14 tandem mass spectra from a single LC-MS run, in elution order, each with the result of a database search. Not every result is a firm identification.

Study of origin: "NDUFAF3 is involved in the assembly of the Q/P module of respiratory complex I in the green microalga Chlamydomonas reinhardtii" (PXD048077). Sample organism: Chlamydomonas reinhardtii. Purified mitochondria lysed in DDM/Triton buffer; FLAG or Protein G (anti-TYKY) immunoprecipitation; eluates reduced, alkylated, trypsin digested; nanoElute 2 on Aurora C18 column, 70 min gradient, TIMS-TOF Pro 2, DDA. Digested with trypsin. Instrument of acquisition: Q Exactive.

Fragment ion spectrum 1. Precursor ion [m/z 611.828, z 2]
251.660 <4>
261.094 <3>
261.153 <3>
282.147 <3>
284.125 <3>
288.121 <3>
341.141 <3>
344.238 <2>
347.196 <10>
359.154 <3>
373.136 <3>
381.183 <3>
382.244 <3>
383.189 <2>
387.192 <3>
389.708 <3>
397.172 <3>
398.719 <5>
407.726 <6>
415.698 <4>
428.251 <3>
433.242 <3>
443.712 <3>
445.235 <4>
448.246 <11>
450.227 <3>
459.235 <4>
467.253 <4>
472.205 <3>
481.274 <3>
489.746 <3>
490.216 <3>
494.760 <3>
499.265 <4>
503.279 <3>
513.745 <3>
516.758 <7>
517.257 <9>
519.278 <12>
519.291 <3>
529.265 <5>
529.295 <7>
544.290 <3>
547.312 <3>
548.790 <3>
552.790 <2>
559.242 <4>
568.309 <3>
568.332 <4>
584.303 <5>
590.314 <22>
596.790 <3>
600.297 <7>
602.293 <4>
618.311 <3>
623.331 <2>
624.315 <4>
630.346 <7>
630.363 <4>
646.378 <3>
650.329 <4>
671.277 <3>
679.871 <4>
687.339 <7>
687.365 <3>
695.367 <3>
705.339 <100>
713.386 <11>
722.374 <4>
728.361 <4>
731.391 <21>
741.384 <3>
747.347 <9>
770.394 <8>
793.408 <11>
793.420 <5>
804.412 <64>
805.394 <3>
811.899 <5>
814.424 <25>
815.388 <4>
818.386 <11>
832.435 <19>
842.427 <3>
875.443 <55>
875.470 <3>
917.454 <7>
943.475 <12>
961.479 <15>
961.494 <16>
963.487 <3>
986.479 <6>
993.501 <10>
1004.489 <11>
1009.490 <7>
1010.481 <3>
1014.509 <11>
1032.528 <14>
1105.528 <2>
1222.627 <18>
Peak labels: no assignments
ID: no peptide assigned
A peptide near this m/z would explain some peaks: TLKGETTTEAVDAATAEK, charge 3, m/z 612.65; its peaks: y5 at 519.28, b5 at 529.30, y6 at 590.31, b6 at 630.35, y7 at 705.34, b7 at 731.39, y8 at 804.41, y9 at 875.44, b9 at 961.48, y10 at 1004.49, b10 at 1032.53

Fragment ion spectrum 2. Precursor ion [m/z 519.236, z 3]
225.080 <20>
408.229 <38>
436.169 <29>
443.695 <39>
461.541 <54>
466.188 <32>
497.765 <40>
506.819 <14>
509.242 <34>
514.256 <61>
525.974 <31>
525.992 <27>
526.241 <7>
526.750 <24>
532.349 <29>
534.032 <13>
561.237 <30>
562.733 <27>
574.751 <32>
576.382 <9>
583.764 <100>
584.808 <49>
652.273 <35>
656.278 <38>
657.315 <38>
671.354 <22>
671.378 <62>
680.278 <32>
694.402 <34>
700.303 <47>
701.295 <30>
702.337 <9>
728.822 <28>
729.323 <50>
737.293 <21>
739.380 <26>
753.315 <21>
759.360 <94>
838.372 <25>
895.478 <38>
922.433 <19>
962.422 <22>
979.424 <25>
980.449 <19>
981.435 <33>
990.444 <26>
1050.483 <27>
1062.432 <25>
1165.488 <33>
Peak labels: y4 at 514.26, y11-NH3²⁺ at 574.75, y13²⁺ at 700.30, y6 at 702.34, y14²⁺ at 728.82, y7 at 759.36, y8 at 922.43, y9-NH3 at 962.42, y9 at 979.42, y10 at 1050.48, y11 at 1165.49
ID: VGSFDAGYGSTHMAR
Conf.: 0.99
Taxon: Chlamydomonas reinhardtii

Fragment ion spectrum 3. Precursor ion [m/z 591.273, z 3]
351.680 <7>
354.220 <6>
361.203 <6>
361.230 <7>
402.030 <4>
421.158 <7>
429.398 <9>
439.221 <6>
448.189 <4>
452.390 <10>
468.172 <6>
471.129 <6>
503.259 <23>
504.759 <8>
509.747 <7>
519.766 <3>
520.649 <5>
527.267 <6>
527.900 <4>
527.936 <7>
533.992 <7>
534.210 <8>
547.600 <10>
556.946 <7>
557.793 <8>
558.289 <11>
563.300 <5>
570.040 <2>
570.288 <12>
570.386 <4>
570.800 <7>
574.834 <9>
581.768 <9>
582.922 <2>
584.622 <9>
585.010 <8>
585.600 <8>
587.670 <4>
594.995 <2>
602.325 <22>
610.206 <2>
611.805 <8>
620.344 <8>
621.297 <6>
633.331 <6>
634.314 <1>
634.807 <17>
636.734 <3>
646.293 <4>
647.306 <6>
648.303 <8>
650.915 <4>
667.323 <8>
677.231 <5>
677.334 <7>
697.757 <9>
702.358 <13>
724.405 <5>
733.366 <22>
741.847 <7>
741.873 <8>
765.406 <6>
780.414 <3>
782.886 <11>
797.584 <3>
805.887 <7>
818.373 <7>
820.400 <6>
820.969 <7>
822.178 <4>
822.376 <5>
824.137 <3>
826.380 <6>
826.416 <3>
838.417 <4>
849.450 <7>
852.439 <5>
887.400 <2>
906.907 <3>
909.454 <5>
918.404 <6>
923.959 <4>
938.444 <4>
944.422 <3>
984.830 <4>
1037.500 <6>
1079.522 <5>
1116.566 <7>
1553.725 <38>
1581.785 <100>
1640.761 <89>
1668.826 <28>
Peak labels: b4 at 421.16, precursor-NH3³⁺ at 585.60, y12²⁺ at 611.81, y6 at 634.31, y13-H2O²⁺ at 667.32, y14²⁺ at 741.85, y15 at 1553.73, y16 at 1640.76
ID: MSAMENSTKSAGEMLGK
Conf.: 0.35
Lower-ranked matches: anything else, 0.65

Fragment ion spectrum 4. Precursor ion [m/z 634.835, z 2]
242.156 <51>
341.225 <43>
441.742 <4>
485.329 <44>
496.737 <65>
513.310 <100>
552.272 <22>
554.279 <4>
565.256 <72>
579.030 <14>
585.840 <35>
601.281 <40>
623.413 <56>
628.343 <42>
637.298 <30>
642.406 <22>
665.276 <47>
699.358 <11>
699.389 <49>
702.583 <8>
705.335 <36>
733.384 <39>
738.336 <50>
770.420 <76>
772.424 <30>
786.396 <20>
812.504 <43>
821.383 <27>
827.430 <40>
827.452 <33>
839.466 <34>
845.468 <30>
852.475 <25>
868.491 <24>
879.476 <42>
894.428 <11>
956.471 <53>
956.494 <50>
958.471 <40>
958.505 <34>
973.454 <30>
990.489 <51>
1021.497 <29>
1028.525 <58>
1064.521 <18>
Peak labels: y5 at 513.31, b7-H2O at 552.27, y6 at 628.34, y7 at 699.39, b9-H2O at 738.34, y8 at 770.42, y9 at 827.43, y10 at 956.47
ID: GALAEGAADGPALR
Conf.: 0.90
Taxon: Chlamydomonas reinhardtii

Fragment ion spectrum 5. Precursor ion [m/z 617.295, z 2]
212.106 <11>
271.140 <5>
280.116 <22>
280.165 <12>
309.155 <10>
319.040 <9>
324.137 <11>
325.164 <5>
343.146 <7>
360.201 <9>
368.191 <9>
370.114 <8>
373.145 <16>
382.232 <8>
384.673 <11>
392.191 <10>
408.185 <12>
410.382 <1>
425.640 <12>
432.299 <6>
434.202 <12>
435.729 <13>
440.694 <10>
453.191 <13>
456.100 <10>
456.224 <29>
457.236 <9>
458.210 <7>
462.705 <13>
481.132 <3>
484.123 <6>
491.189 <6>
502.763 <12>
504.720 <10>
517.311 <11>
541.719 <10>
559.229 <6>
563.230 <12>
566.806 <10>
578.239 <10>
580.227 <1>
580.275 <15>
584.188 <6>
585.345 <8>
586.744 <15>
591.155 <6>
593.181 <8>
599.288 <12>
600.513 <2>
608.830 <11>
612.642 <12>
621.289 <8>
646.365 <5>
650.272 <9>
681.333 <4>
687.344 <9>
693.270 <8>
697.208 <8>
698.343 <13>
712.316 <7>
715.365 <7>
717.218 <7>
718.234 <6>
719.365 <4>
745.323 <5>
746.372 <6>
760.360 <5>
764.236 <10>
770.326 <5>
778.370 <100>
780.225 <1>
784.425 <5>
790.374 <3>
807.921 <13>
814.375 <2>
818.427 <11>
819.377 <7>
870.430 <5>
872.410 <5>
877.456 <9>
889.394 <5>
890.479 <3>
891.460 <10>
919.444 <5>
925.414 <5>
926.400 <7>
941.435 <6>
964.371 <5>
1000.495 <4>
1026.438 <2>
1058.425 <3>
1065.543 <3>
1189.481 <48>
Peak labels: b3 at 212.11, b4 at 343.15, y3 at 392.19, b5 at 456.22, y5 at 580.28, y6 at 681.33, y7-H2O at 760.36, y7 at 778.37, y8 at 891.46
ID: GGPMLPTSTNMK
Conf.: 0.90
Taxon: Chlamydomonas reinhardtii

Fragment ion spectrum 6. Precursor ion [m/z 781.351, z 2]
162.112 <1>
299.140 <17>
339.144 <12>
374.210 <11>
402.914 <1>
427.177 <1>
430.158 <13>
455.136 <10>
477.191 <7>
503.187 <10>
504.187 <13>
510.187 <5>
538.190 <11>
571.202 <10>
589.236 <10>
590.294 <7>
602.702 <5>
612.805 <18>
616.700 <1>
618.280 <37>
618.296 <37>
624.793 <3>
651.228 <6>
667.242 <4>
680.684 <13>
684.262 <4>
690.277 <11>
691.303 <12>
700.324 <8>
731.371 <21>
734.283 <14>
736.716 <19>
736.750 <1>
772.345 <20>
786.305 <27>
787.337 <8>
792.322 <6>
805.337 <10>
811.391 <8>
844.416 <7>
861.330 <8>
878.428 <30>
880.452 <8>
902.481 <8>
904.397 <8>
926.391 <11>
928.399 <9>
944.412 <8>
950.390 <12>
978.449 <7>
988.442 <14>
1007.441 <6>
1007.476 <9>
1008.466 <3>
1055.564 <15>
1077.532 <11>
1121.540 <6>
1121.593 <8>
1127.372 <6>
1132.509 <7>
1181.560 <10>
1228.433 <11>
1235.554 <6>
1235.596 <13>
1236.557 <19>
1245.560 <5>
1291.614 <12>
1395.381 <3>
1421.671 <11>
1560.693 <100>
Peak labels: a2 at 299.14, b5-NH3 at 538.19, y5 at 618.28, b6-NH3 at 667.24, b6 at 684.26, y12-NH3²⁺ at 691.30, y6 at 731.37, precursor-H2O²⁺ at 772.35, y7 at 878.43, b8-H2O at 926.39, b8 at 944.41, y8 at 1007.48, y9 at 1121.54, y11 at 1235.55
ID: YYGGNEFIDQAER
Conf.: 0.99
Taxon: Chlamydomonas reinhardtii

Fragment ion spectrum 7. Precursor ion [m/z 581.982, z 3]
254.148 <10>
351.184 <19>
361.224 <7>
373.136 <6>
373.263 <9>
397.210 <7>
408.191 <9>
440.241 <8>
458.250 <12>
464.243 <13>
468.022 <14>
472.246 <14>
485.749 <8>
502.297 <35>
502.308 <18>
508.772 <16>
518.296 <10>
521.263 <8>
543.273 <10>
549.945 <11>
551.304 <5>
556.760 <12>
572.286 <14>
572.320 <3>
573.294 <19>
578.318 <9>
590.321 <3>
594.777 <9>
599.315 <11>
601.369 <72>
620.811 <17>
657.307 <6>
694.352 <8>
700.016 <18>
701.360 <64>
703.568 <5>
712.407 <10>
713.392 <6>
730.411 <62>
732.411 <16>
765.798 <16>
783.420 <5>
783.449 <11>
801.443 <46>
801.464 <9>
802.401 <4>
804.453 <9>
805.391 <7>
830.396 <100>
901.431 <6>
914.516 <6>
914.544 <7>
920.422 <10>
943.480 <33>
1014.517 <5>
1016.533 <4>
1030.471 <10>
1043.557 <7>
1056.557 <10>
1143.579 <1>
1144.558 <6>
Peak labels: b6²⁺ at 351.18, internal-DQE at 373.14, y3 at 373.26, b8²⁺ at 472.25, y4 at 502.30, b10²⁺ at 572.29, b5 at 573.29, y5 at 601.37, y12²⁺ at 694.35, b6 at 701.36, y6-H2O at 712.41, y6-NH3 at 713.39, y6 at 730.41, y7-H2O at 783.45, y7 at 801.44, a7 at 802.40, b7 at 830.40, y8 at 914.54, b8 at 943.48, b9 at 1014.52, y9 at 1043.56, b10 at 1143.58
ID: SRLTDQELAEVEVVR
Conf.: 0.99
Taxon: Chlamydomonas reinhardtii

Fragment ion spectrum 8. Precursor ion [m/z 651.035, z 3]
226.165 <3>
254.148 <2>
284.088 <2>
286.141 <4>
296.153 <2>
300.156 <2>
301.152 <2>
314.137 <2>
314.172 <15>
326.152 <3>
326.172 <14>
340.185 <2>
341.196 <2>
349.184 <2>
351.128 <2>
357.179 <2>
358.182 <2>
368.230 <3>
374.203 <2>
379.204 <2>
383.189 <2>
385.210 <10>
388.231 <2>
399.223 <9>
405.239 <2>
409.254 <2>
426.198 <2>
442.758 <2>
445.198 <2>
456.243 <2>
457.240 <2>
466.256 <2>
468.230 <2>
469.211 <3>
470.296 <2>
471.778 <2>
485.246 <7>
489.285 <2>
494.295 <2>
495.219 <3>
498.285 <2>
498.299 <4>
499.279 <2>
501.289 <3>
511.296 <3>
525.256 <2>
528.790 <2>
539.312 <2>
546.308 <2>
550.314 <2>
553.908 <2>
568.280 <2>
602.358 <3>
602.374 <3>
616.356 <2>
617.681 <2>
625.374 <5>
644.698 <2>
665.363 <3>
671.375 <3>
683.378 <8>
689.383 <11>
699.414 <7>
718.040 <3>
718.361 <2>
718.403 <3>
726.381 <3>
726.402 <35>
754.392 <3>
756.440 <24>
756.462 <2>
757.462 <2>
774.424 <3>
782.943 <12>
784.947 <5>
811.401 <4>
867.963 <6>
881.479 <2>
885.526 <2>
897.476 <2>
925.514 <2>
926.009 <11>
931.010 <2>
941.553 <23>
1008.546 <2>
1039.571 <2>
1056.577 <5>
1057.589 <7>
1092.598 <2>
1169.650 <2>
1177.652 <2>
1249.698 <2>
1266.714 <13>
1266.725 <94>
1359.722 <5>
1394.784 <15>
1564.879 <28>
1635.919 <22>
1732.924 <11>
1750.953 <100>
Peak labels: no assignments
ID: none found
A peptide near this m/z would explain some peaks: VVDALGQPIDGKGPLTNVR, charge 3, m/z 650.37; its peaks: b3 at 314.17, b4 at 385.21, y3 at 388.23, y5 at 602.36, y6 at 699.41, y7 at 756.44, y9 at 941.55, y10 at 1056.58, y12 at 1266.71, y13 at 1394.78, y15 at 1564.88, y16 at 1635.92, y17 at 1750.95

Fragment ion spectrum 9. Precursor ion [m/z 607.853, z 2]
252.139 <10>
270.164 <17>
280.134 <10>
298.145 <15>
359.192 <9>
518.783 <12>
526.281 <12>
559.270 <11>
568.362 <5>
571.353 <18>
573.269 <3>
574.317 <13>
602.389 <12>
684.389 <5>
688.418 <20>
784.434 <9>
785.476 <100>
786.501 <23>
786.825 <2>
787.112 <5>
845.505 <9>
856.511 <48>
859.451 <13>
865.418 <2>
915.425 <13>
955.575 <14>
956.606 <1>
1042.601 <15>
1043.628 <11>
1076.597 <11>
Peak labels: b4 at 359.19, internal-PVTDI at 526.28, y5-H2O at 571.35, y6 at 688.42, y7 at 785.48, y8 at 856.51, y9 at 955.58, y10 at 1042.60
ID: ATSVAPVTDIIK
Conf.: 0.90
Taxon: Chlamydomonas reinhardtii

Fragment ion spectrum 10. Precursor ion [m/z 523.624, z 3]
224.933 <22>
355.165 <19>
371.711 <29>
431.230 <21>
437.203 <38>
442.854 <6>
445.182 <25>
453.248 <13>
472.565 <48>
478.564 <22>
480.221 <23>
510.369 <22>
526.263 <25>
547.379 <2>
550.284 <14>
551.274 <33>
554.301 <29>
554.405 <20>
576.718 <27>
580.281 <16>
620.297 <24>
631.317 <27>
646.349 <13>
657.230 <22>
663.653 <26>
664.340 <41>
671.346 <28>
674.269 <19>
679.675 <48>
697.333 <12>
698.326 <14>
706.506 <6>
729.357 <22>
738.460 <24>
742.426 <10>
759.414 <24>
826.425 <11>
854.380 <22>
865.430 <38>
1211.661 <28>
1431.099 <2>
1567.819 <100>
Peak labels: no assignments
ID: no reliable match

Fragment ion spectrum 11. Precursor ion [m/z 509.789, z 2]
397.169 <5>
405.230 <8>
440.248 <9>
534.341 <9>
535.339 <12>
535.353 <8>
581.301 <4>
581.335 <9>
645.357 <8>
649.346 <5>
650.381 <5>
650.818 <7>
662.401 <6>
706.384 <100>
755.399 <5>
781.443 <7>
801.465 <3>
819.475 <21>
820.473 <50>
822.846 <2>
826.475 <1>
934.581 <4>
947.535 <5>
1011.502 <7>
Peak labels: y4 at 534.34, b6-NH3 at 581.30, y6 at 706.38, y7-H2O at 801.47, y7 at 819.48, y8 at 947.54
ID: AQLGDLVFR
Conf.: 0.90
Taxon: Chlamydomonas reinhardtii

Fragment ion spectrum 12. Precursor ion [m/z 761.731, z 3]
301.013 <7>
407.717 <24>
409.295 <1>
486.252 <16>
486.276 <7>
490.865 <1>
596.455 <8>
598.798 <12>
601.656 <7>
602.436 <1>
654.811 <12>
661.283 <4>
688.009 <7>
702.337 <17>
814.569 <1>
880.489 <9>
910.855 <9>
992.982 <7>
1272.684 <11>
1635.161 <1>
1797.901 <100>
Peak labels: b5 at 486.28, y12²⁺ at 702.34, b9 at 880.49, y16 at 1797.90
ID: AAIVMPPLSPPPEC(+57.02)APHLETR
Conf.: 0.45
Lower-ranked matches: anything else, 0.55

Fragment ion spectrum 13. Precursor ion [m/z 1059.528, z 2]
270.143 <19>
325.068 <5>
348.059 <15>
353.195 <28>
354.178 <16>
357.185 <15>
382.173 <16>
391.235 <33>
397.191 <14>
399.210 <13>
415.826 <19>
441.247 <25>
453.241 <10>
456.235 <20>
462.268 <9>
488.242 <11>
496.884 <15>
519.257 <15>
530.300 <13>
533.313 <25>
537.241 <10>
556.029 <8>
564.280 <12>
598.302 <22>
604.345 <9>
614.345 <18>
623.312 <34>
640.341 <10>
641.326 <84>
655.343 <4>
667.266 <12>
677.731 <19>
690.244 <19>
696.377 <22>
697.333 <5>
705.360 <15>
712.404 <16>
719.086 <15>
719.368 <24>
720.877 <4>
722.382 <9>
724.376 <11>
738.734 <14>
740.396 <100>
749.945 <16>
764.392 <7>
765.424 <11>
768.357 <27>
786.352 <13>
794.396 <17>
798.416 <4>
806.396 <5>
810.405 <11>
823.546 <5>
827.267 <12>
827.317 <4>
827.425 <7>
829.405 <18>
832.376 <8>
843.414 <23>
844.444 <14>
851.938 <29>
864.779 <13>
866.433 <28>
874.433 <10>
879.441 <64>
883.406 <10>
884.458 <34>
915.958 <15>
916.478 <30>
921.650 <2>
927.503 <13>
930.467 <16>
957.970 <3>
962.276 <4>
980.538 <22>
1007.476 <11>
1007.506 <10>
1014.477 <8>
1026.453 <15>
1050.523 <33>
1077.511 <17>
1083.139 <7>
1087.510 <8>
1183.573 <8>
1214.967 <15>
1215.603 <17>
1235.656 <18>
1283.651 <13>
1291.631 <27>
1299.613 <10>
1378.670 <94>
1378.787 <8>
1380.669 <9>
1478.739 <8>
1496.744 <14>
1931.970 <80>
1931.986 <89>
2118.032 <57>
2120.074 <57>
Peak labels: b3-H2O at 270.14, internal-AGPQ at 354.18, y3 at 391.24, y4 at 462.27, y5 at 533.31, y6 at 604.35, b7-H2O at 623.31, b7 at 641.33, y7 at 719.37, b8-H2O at 722.38, b8 at 740.40, y16-H2O²⁺ at 794.40, y8 at 806.40, b9-NH3 at 810.41, b9 at 827.43, y17-NH3²⁺ at 843.41, y17²⁺ at 851.94, b10-H2O at 866.43, b10 at 884.46, y19²⁺ at 915.96, y20-NH3²⁺ at 957.97, y21-NH3²⁺ at 1007.51, precursor-H2O²⁺ at 1050.52, y13 at 1291.63, y14 at 1378.67, y20 at 1931.97
ID: SVTAGPQVSGPMSLSDAAALMK
Conf.: 0.99

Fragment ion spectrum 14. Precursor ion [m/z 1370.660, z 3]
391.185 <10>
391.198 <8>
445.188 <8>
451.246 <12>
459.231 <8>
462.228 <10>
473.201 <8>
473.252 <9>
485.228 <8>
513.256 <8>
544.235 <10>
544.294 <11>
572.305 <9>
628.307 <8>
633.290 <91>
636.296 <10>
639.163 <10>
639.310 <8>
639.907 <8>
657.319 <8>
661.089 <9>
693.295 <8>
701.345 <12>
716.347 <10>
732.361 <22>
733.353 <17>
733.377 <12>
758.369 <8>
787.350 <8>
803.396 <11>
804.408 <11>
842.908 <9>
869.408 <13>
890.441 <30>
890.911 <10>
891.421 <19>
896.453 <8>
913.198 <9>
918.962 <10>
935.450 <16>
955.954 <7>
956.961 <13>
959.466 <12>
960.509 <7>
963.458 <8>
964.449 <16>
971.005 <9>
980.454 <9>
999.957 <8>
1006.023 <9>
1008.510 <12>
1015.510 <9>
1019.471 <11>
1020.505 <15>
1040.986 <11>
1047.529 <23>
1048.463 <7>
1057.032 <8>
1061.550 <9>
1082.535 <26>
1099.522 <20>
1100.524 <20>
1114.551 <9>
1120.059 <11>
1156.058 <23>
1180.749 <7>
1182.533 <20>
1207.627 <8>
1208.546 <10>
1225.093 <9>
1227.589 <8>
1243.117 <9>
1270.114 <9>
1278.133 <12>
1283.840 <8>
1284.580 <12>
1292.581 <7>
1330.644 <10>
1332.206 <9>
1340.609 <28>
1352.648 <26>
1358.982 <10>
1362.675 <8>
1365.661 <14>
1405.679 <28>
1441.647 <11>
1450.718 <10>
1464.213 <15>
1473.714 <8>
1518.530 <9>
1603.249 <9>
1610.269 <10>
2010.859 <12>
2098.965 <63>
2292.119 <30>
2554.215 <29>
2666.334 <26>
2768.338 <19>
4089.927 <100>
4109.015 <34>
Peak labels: no assignments
ID: none found